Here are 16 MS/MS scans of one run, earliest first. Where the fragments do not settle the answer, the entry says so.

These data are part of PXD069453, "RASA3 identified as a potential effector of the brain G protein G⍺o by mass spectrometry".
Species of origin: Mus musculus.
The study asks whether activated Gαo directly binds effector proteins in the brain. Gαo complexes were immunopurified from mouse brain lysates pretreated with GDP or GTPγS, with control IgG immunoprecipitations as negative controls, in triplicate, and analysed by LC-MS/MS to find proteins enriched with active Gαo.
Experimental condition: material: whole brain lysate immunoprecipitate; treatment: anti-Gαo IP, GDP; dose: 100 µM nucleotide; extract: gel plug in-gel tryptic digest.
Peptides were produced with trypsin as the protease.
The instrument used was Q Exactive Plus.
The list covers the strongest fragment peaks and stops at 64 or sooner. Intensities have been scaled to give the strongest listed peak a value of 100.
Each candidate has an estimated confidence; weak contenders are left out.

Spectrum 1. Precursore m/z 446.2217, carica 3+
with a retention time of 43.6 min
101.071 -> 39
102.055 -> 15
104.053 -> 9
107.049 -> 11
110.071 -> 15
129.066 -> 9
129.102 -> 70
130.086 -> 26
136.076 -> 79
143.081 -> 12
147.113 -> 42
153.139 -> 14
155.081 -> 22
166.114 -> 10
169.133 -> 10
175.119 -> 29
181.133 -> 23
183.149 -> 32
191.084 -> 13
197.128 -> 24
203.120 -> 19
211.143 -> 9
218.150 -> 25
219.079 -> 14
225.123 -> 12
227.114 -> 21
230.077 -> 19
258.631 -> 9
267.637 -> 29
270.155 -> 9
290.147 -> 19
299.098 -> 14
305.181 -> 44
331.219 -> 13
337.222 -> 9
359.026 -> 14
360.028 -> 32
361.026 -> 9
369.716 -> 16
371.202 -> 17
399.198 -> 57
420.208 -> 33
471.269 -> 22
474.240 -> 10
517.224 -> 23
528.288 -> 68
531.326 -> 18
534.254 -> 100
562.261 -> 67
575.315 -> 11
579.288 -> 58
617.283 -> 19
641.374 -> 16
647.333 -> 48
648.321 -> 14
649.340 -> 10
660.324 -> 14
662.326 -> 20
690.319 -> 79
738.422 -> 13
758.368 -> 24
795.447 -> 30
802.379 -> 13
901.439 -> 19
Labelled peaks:
- 147.113: y1
- 218.150: y2
- 305.181: y3
- 420.208: y4
- 534.254: y5
- 647.333: y6
- 270.155: b2
- 399.198: b3
- 562.261: b4
- 690.319: b5
- 129.102: y1-H2O
- 130.086: y1-NH3
- 517.224: y5-NH3
- 758.368: y7-NH3
- 371.202: a3
- 662.326: a5
- 230.077: int(ND)
- 101.071: Q immonium
- 102.055: E immonium
- 136.076: Y immonium
Rank 1: [Delta:H(2)C(2)]-SREYQLNDSAK (highly likely, 85%); other (less likely, 15%)

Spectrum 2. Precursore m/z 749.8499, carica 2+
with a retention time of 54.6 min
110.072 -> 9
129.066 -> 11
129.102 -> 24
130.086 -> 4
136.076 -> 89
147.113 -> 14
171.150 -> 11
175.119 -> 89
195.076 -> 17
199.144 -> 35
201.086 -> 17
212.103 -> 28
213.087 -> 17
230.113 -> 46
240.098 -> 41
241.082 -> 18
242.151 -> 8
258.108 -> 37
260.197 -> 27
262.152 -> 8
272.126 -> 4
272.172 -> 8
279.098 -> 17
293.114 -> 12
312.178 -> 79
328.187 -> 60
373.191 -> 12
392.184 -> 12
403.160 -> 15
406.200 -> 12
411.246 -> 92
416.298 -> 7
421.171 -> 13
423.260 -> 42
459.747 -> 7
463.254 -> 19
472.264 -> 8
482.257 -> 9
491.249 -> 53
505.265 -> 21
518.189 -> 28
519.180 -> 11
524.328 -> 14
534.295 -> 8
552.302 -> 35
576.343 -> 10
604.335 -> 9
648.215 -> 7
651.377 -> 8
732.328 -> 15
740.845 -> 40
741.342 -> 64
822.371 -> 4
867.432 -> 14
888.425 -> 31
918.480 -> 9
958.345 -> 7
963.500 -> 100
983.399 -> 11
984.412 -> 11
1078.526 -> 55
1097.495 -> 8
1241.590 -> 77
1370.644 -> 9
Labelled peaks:
- 175.119: y1
- 312.178: y2
- 411.246: y3
- 524.328: y4
- 963.500: y9
- 482.257: y9++
- 1078.526: y10
- 1241.590: y11
- 1370.644: y12
- 258.108: b2
- 421.171: b3
- 240.098: b2-H2O
- 241.082: b2-NH3
- 403.160: b3-H2O
- 518.189: b4-H2O
- 648.215: b5-NH3
- 958.345: b9-NH3
- 230.113: a2
- 740.845: parent-H2O++
- 741.342: parent-NH3++
- 279.098: int(YD)
- 293.114: int(EY)
- 110.072: H immonium
- 136.076: Y immonium
Rank 1: QEYDESGPS[Dehydrated]IVHR (about even, 45%); QEYDES[Dehydrated]GPSIVHR (about even, 40%); QEYDE[Dehydrated]SGPSIVHR (less likely, 5%)

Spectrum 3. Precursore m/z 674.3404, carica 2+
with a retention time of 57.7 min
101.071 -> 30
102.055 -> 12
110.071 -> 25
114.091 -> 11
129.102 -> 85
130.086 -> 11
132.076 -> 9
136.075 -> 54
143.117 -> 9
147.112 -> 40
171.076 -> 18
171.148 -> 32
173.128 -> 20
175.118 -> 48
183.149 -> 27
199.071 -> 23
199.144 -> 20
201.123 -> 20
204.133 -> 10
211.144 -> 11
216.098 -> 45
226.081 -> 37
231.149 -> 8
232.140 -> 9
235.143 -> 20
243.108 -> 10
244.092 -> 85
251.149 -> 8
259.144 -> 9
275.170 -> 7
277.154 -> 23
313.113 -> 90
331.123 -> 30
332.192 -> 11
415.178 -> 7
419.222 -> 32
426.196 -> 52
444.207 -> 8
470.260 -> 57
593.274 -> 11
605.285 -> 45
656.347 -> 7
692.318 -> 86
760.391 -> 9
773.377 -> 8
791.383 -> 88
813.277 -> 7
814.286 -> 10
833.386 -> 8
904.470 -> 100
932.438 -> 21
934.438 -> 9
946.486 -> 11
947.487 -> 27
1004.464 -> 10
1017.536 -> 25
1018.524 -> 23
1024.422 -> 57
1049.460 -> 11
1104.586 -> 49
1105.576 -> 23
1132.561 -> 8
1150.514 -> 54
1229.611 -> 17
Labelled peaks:
- 147.112: y1
- 204.133: y2
- 275.170: y3
- 332.192: y4
- 419.222: y5
- 605.285: y7
- 692.318: y8
- 791.383: y9
- 904.470: y10
- 1104.586: y12
- 244.092: b2
- 331.123: b3
- 444.207: b4
- 129.102: y1-H2O
- 130.086: y1-NH3
- 773.377: y9-H2O
- 226.081: b2-H2O
- 313.113: b3-H2O
- 426.196: b4-H2O
- 216.098: a2
- 173.128: int(SI-CO)
- 201.123: int(SI)
- 101.071: Q immonium
- 102.055: E immonium
Rank 1: N[Deamidated]QSIIVSGESGAGK (more likely than not, 80%); NQ[Deamidated]SIIVSGESGAGK (less likely, 15%)

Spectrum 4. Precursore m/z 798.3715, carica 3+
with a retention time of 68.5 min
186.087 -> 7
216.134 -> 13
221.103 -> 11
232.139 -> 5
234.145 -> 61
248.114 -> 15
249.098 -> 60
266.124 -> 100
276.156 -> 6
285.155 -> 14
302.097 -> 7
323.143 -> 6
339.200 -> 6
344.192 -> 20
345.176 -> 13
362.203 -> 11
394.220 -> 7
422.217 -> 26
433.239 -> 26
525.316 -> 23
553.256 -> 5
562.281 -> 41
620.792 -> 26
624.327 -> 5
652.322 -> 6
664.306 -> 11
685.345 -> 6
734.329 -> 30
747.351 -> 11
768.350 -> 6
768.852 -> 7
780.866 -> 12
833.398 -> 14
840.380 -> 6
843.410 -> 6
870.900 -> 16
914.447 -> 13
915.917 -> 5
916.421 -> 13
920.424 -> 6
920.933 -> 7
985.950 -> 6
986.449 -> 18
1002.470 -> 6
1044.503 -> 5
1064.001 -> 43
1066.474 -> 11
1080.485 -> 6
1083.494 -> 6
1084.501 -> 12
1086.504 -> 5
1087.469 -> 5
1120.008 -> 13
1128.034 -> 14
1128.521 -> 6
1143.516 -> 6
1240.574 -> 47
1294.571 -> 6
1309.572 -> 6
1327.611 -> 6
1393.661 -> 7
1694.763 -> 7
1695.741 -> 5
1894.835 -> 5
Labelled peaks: no assignments
Rank 1: no peptide assigned

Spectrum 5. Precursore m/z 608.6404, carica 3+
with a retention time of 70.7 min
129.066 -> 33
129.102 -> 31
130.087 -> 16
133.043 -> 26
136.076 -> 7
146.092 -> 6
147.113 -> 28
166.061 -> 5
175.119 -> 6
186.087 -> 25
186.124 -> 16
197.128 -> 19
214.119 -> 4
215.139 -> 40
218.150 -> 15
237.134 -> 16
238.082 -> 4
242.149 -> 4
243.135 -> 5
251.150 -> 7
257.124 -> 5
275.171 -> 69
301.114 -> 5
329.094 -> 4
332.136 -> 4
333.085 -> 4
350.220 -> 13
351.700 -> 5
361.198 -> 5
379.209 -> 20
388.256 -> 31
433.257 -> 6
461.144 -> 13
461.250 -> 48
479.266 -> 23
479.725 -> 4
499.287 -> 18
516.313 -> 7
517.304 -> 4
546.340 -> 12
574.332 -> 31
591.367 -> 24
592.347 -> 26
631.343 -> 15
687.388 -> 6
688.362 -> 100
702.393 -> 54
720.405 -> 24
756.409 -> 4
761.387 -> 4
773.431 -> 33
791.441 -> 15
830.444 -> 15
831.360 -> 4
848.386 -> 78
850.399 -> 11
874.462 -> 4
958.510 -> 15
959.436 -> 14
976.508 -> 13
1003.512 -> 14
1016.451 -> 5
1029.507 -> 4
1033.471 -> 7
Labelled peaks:
- 147.113: y1
- 218.150: y2
- 275.171: y3
- 388.256: y4
- 516.313: y5
- 631.343: y6
- 688.362: y7
- 848.386: y8
- 1033.471: y10
- 243.135: b2
- 479.266: b4
- 592.347: b5
- 720.405: b6
- 791.441: b7
- 129.102: y1-H2O
- 130.087: y1-NH3
- 499.287: y5-NH3
- 831.360: y8-NH3
- 1016.451: y10-NH3
- 461.250: b4-H2O
- 574.332: b5-H2O
- 702.393: b6-H2O
- 351.700: b6-H2O++
- 773.431: b7-H2O
- 830.444: b8-H2O
- 958.510: b9-H2O
- 215.139: a2
- 129.066: int(AG)
- 186.087: int(GQ)
- 237.134: int(VH)
- 242.149: int(IQ)
- 251.150: int(HI)
- 257.124: int(QAG)
- 301.114: int(GN[Deamidated]Q)
- 333.085: int(C[Carbamidomethyl]GN[Deamidated])
- 350.220: int(IVH)
- 379.209: int(HIQ)
- 461.144: int(QC[Carbamidomethyl]GN[Deamidated])
- 133.043: C(cam) immonium
Rank 1: EIVHIQAGQC[Carbamidomethyl]GN[Deamidated]QIGAK (about even, 45%); EIVHLQAGQC[Carbamidomethyl]GN[Deamidated]QIGAK (about even, 45%)

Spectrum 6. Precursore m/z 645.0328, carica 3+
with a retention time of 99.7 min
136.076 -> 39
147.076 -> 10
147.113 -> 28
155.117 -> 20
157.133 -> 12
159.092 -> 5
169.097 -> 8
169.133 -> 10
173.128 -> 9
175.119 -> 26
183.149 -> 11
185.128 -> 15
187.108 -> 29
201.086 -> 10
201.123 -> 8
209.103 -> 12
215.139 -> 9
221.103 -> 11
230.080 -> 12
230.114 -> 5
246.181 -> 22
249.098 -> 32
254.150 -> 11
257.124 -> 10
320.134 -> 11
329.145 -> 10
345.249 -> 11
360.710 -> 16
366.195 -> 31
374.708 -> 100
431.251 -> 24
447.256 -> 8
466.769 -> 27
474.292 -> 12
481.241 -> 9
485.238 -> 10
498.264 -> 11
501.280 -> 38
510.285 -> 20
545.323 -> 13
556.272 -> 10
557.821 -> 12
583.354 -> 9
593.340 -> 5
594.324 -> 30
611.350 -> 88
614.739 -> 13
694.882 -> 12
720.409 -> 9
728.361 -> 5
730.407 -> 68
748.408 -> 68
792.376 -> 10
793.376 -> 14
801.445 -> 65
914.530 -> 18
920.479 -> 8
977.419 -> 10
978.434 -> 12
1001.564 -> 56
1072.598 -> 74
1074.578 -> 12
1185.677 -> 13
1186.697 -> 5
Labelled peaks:
- 147.113: y1
- 246.181: y2
- 345.249: y3
- 173.128: y3++
- 474.292: y4
- 545.323: y5
- 730.407: y7
- 801.445: y8
- 914.530: y9
- 1001.564: y10
- 501.280: y10++
- 1072.598: y11
- 1185.677: y12
- 593.340: y12++
- 155.117: b1
- 498.264: b5
- 611.350: b6
- 748.408: b7
- 374.708: b7++
- 431.251: b8++
- 466.769: b9++
- 510.285: b10++
- 694.882: b14++
- 481.241: b5-NH3
- 594.324: b6-NH3
- 366.195: b7-NH3++
- 557.821: b11-H2O++
- 583.354: a6
- 720.409: a7
- 157.133: int(AL-CO)
- 185.128: int(AL)
- 201.086: int(AE)
- 201.123: int(SL)
- 257.124: int(AGQ)
- 329.145: int(QAE)
Rank 1: [Delta:H(2)C(2)]-KGNTALHIASLAGQAEVVK (highly likely, 90%)

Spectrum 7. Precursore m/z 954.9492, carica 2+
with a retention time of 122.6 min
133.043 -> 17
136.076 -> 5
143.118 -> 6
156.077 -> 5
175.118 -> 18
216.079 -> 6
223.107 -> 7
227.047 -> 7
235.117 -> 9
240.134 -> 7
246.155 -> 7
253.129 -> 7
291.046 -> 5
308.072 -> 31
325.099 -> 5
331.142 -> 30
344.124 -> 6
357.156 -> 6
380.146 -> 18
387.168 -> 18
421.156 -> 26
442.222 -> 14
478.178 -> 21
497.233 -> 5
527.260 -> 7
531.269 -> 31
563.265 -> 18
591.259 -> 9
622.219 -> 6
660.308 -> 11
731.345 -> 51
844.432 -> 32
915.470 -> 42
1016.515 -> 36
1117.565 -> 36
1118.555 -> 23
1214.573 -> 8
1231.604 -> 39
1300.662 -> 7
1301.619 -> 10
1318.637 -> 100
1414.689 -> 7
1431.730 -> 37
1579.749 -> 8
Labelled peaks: no assignments
Rank 1: unidentified

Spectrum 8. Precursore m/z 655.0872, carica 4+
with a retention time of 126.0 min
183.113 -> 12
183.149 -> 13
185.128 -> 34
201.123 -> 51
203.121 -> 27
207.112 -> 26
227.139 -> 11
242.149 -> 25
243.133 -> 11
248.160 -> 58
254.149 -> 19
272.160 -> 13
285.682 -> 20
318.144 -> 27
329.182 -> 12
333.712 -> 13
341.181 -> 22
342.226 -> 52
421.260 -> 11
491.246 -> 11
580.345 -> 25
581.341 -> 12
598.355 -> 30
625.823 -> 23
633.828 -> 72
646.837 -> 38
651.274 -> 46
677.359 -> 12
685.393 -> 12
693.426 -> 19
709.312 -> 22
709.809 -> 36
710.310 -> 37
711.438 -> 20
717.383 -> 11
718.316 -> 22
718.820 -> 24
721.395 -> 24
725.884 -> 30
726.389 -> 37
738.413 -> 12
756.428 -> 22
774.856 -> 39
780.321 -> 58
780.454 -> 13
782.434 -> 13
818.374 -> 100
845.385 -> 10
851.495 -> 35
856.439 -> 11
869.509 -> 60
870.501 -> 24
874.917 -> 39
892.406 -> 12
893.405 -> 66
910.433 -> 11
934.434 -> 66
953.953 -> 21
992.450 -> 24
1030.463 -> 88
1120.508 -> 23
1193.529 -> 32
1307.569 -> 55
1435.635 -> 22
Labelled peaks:
- 248.160: y2
- 491.246: y4
- 651.274: y5
- 780.321: y6
- 893.405: y7
- 1030.463: y8
- 1193.529: y9
- 1307.569: y10
- 1435.635: y11
- 718.316: y11++
- 774.856: y12++
- 818.374: y13++
- 874.917: y14++
- 910.433: y15++
- 953.953: y16++
- 598.355: b5
- 711.438: b6
- 869.509: b8
- 709.312: y11-H2O++
- 709.809: y11-NH3++
- 580.345: b5-H2O
- 693.426: b6-H2O
- 780.454: b7-H2O
- 851.495: b8-H2O
- 183.113: int(LS-H2O)
- 185.128: int(AL)
- 201.123: int(LS)
- 242.149: int(IQ)
- 243.133: int(LE)
- 254.149: int(LSA-H2O)
- 272.160: int(LSA)
- 329.182: int(SIQ)
- 710.310: y11-NH3++ isotope
- 718.820: y11++ isotope
Rank 1: KK[Acetyl]DALLSALSIQNYHLEC[Carbamidomethyl]NETK (about even, 50%); [Acetyl]-KKDALLSALSIQNYHLEC[Carbamidomethyl]NETK (less likely, 20%); K[Acetyl]KDALLSALSIQNYHLEC[Carbamidomethyl]NETK (less likely, 5%); other (less likely, 25%)

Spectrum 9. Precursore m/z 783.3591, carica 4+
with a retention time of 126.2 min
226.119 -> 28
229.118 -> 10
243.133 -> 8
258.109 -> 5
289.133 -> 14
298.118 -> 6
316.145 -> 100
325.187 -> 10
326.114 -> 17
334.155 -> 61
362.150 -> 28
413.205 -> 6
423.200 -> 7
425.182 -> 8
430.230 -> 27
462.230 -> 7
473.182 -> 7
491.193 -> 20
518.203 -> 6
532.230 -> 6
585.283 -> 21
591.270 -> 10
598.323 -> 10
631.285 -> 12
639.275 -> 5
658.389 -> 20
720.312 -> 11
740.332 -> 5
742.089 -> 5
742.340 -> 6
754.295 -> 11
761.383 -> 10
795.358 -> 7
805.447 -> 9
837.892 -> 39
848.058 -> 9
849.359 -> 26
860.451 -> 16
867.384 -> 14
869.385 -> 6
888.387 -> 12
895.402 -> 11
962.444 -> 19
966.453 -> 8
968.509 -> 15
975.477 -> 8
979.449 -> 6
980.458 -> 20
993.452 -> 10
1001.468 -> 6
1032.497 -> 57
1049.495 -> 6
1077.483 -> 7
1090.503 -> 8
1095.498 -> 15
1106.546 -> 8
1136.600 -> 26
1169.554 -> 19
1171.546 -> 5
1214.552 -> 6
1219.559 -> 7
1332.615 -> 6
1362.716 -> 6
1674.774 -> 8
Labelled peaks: no assignments
Rank 1: none found

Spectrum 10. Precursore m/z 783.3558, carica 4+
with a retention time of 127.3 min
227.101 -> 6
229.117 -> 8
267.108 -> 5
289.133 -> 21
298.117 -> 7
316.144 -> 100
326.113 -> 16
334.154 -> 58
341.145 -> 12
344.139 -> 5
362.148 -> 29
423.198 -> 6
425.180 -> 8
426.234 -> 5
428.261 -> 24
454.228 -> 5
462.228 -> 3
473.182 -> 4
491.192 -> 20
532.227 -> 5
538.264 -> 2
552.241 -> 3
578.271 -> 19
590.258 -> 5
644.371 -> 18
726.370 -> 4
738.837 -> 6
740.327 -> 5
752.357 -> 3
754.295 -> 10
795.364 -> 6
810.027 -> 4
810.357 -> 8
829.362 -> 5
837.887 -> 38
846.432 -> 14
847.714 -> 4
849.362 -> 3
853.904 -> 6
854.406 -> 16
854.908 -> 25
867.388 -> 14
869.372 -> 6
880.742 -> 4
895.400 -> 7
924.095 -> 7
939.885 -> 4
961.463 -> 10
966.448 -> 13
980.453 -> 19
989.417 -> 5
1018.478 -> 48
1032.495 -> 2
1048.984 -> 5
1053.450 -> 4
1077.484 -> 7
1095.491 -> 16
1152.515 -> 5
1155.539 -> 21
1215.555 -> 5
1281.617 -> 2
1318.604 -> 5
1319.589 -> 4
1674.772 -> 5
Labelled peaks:
- 644.371: y5
- 846.432: y7
- 961.463: y8
- 1018.478: y9
- 1155.539: y10
- 578.271: y10++
- 1318.604: y11
- 738.837: y13++
- 1674.772: y15
- 837.887: y15++
- 895.400: y16++
- 980.453: y18++
- 1048.984: y19++
- 810.027: y22+++
- 847.714: y23+++
- 880.742: y24+++
- 362.148: b2
- 491.192: b3
- 590.258: b4
- 344.139: b2-H2O
- 473.182: b3-H2O
- 334.154: a2
- 229.117: int(EV)
- 267.108: int(EH)
- 423.198: int(HGID)
- 810.357: y22+++ isotope
Rank 1: [Formyl]-FWEVISDEHGIDPTGTYHGDSDLQLDR (more likely than not, 65%); other (less likely, 35%)

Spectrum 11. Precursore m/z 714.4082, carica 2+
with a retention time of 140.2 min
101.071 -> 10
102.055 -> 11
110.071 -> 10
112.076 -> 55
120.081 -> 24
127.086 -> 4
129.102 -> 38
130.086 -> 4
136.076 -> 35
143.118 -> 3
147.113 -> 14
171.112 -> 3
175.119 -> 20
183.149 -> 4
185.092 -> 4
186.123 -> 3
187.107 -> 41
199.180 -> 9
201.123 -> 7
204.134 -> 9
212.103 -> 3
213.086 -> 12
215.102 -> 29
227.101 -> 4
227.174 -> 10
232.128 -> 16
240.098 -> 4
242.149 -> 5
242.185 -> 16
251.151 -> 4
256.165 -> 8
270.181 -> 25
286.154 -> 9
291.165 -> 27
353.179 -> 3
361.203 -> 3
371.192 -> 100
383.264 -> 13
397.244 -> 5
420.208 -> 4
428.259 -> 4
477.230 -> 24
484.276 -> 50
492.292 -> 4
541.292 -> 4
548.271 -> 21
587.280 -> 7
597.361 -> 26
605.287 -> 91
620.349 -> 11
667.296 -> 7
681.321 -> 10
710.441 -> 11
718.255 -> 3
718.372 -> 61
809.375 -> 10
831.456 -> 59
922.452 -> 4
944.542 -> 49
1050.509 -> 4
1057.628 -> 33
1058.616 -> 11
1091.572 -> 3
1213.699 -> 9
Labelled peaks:
- 147.113: y1
- 204.134: y2
- 291.165: y3
- 420.208: y4
- 477.230: y5
- 548.271: y6
- 605.287: y7
- 718.372: y8
- 831.456: y9
- 944.542: y10
- 1057.628: y11
- 215.102: b2
- 371.192: b3
- 484.276: b4
- 597.361: b5
- 710.441: b6
- 129.102: y1-H2O
- 130.086: y1-NH3
- 186.123: y2-H2O
- 587.280: y7-H2O
- 353.179: b3-H2O
- 187.107: a2
- 143.118: int(LG-CO)
- 171.112: int(LG)
- 199.180: int(LL-CO)
- 227.174: int(LL)
- 242.149: int(LGA)
- 242.185: int(K[Formyl]L-CO)
- 256.165: int(VK[Formyl])
- 270.181: int(K[Formyl]L)
- 383.264: int(K[Formyl]LL)
- 102.055: E immonium
Rank 1: DVK[Formyl]LLLLGAGESGK (highly likely, 90%)

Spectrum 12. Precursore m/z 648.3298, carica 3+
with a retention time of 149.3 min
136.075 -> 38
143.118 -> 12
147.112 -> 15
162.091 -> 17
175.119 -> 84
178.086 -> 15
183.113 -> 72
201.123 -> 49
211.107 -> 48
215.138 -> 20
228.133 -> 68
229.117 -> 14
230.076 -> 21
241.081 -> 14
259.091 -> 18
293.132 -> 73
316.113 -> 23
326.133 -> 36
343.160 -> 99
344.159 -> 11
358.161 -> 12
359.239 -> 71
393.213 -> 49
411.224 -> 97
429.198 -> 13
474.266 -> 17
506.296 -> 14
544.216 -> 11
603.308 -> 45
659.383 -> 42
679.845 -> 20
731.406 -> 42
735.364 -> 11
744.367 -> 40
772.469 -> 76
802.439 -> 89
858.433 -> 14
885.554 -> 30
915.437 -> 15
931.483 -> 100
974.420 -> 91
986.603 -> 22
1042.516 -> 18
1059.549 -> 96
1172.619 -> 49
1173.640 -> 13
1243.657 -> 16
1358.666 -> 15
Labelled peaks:
- 175.119: y1
- 359.239: y3
- 474.266: y4
- 603.308: y5
- 731.406: y6
- 802.439: y7
- 931.483: y8
- 1059.549: y9
- 1172.619: y10
- 1243.657: y11
- 679.845: y12++
- 744.367: y13++
- 858.433: y15++
- 915.437: y16++
- 228.133: b2
- 343.160: b3
- 735.364: b13++
- 393.213: y7-NH3++
- 1042.516: y9-NH3
- 211.107: b2-NH3
- 326.133: b3-NH3
- 201.123: int(DL-CO)
- 229.117: int(DL)
- 230.076: int(ND)
- 316.113: int(EDA)
- 358.161: int(DLE)
- 429.198: int(LEDA)
Rank 1: LNDLEDALQQ[Deamidated]AKEDLAR (almost certain, 98%)

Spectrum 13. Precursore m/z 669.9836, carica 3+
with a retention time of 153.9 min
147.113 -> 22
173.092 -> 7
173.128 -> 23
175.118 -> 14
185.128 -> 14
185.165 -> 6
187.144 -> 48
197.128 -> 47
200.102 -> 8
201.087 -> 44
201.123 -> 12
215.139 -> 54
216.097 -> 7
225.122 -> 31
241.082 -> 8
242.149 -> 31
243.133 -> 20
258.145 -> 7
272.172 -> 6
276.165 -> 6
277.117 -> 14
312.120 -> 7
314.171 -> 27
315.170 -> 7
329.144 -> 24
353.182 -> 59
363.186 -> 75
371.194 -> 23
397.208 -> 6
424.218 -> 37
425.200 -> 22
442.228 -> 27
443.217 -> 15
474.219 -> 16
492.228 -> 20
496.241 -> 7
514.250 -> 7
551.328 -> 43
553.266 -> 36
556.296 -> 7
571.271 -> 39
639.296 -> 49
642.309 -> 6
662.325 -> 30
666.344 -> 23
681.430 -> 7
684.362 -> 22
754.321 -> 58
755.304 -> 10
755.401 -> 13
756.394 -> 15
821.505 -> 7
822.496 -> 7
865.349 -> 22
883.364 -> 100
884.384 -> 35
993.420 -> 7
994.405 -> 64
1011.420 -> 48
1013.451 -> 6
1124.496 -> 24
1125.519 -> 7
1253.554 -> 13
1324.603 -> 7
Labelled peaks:
- 147.113: y1
- 363.186: y3
- 492.228: y4
- 639.296: y5
- 754.321: y6
- 883.364: y7
- 1011.420: y8
- 1124.496: y9
- 1253.554: y10
- 1324.603: y11
- 243.133: b2
- 371.194: b3
- 442.228: b4
- 571.271: b5
- 684.362: b6
- 755.401: b7
- 258.145: y2-H2O
- 173.092: y3-H2O++
- 474.219: y4-H2O
- 865.349: y7-H2O
- 993.420: y8-H2O
- 994.405: y8-NH3
- 225.122: b2-H2O
- 353.182: b3-H2O
- 424.218: b4-H2O
- 425.200: b4-NH3
- 553.266: b5-H2O
- 666.344: b6-H2O
- 215.139: a2
- 185.128: int(IA)
- 200.102: int(QA)
- 201.087: int(AQ[Deamidated])
- 242.149: int(LQ)
- 277.117: int(FE)
- 314.171: int(AQ[Deamidated]I)
- 329.144: int(QAQ[Deamidated])
Rank 1: ELQAQ[Deamidated]IAELQEDFESEK (almost certain, 99%)

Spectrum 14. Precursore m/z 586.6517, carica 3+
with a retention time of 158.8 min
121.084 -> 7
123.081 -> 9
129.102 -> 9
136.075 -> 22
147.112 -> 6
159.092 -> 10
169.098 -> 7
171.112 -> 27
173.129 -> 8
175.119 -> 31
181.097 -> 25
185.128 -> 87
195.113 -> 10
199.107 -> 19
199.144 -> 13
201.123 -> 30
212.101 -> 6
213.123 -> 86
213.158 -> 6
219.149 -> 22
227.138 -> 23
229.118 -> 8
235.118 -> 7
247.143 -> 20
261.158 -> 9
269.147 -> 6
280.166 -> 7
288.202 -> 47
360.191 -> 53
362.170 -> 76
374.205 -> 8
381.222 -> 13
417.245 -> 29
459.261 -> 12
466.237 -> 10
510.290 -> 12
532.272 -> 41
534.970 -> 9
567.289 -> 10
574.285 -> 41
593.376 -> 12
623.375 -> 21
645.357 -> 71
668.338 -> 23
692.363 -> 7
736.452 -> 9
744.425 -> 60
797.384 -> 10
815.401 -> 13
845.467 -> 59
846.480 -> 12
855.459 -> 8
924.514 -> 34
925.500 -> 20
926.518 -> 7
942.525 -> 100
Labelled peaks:
- 175.119: y1
- 288.202: y2
- 417.245: y3
- 532.272: y4
- 645.357: y5
- 744.425: y6
- 845.467: y7
- 942.525: y8
- 213.123: b2
- 360.191: b3
- 459.261: b4
- 574.285: b5
- 924.514: y8-H2O
- 925.500: y8-NH3
- 195.113: b2-H2O
- 185.128: a2
- 171.112: int(PT-CO)
- 173.129: int(TV-CO)
- 181.097: int(PT-H2O)
- 199.107: int(PT)
- 201.123: int(TV)
- 213.158: int(VI)
- 219.149: int(VF-CO)
- 229.118: int(DL)
- 247.143: int(VF)
- 362.170: int(FVD)
Rank 1: [Acetyl]-AVFVDLEPTVIDEIR (highly likely, 90%)

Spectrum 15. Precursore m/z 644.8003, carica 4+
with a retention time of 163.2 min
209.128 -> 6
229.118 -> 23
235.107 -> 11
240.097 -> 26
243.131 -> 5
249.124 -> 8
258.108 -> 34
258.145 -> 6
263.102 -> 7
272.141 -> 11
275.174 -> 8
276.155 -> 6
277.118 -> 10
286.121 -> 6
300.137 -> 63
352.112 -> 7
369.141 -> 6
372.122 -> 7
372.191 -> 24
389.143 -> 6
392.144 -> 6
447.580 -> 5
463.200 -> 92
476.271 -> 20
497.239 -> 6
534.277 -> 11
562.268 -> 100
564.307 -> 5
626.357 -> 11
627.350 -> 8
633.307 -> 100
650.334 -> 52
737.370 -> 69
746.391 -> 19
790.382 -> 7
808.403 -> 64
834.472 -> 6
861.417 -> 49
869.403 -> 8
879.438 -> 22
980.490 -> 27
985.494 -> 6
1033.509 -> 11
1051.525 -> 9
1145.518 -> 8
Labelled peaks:
- 276.155: y2
- 476.271: y4
- 650.334: y6
- 737.370: y7
- 808.403: y8
- 879.438: y9
- 980.490: y10
- 1051.525: y11
- 300.137: b2
- 463.200: b3
- 562.268: b4
- 633.307: b5
- 746.391: b6
- 861.417: b7
- 258.145: y2-H2O
- 1033.509: y11-H2O
- 272.141: a2
- 534.277: a4
- 229.118: int(LD)
- 235.107: int(DF-CO)
- 240.097: int(EQ-H2O)
- 249.124: int(FE-CO)
- 258.108: int(EQ)
- 263.102: int(DF)
- 277.118: int(FE)
- 392.144: int(DFE)
Rank 1: [Delta:H(2)C(2)]-LC[Carbamidomethyl]YVALDFEQEMATAASSSSLEK (highly likely, 90%)

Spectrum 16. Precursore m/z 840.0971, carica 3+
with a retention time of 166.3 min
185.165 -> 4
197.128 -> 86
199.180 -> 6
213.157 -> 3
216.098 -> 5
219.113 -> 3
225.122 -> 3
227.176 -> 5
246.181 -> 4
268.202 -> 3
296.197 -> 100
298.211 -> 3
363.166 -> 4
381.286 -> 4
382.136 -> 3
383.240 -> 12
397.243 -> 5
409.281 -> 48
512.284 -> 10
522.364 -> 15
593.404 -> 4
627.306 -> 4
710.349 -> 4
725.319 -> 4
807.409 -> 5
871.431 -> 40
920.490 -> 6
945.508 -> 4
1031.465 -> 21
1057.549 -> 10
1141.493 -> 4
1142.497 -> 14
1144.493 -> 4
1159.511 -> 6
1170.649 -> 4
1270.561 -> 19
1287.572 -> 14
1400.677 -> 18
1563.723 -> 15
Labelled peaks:
- 246.181: y2
- 383.240: y3
- 512.284: y4
- 627.306: y5
- 871.431: y7
- 1031.465: y8
- 1159.511: y9
- 1287.572: y10
- 1400.677: y11
- 1563.723: y12
- 197.128: b2
- 296.197: b3
- 409.281: b4
- 522.364: b5
- 593.404: b6
- 1142.497: y9-NH3
- 1270.561: y10-NH3
- 268.202: a3
- 381.286: a4
- 199.180: int(LI-CO)
- 216.098: int(SQ)
- 219.113: int(AF)
- 227.176: int(LI)
- 298.211: int(LIA)
- 363.166: int(FSQ)
- 382.136: int(DEH)
Rank 1: [Delta:H(2)C(2)]-GLVLIAFSQYLQQC[Carbamidomethyl]PFDEHVK (highly likely, 90%)